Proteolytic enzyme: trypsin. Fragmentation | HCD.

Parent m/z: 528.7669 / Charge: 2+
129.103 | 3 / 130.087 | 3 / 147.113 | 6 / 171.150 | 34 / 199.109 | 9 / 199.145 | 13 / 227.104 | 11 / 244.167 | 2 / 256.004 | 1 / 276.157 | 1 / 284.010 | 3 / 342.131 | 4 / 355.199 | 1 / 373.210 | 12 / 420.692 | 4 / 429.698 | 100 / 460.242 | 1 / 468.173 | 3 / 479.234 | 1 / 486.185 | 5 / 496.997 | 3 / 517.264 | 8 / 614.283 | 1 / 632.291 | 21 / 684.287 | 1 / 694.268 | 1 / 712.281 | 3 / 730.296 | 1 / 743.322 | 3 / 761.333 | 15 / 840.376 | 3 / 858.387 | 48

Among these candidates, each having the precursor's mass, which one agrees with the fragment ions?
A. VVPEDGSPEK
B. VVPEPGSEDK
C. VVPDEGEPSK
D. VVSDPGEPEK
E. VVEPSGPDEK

(A)

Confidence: secure
Fragment annotation: y1-H2O+ (129.103); y1-NH3+ (130.087); y1+ (147.113); a2+ (171.150); int(PE-CO) (199.109); b2+ (199.145); int(PE) (227.104); y2+ (276.157); int(PED) (342.131); y3-H2O+ (355.199); y3+ (373.210); y8-H2O++ (420.692); y8++ (429.698); y4+ (460.242); y9++ (479.234); int(PEDGS) (486.185); y5+ (517.264); y6-H2O+ (614.283); y6+ (632.291); y7-H2O+ (743.322); y7+ (761.333); y8-H2O+ (840.376); y8+ (858.387)